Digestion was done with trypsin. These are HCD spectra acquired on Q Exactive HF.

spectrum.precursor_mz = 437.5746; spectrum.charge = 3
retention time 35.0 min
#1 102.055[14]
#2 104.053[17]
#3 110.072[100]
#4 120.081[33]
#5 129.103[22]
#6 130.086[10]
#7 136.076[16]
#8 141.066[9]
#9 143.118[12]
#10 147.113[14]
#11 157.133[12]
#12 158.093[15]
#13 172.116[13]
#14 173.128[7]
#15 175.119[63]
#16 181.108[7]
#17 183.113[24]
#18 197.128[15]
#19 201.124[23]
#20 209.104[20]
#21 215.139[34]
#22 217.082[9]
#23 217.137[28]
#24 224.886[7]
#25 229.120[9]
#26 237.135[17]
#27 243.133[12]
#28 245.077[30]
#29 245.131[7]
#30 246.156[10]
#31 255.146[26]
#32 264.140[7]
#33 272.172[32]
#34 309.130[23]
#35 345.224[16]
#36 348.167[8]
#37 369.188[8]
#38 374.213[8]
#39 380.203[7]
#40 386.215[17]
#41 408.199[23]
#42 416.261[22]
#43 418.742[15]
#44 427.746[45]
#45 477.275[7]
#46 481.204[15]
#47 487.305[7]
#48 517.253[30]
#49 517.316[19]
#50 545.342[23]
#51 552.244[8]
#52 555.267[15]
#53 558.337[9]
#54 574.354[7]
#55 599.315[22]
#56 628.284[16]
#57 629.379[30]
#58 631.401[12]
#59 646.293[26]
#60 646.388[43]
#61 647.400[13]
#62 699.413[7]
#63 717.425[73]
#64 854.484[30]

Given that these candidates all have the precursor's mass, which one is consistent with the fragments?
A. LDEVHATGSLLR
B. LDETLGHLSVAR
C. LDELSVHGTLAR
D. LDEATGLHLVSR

A fits best. Matches (b and y ions) = 9 for A, 7 for B, 6 for C and 4 for D.

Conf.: 99%
Fragment ions: 102.055 -> imm. E; 110.072 -> imm. H; 158.093 -> y1-NH3; 175.119 -> y1; 201.124 -> a2; 229.120 -> b2; 418.742 -> y8-H2O++; 427.746 -> y8++; 477.275 -> y9++; 481.204 -> internal-DEVH; 545.342 -> y5; 599.315 -> y11++; 646.388 -> y6; 699.413 -> y7-H2O; 717.425 -> y7; 854.484 -> y8
Probably co-isolated: GNHVFIEMNPR (3+, m/z 438.55): 272.172 -> y2; 309.130 -> b3; 386.215 -> y3; 408.199 -> b4; 517.253 -> y4; 555.267 -> b5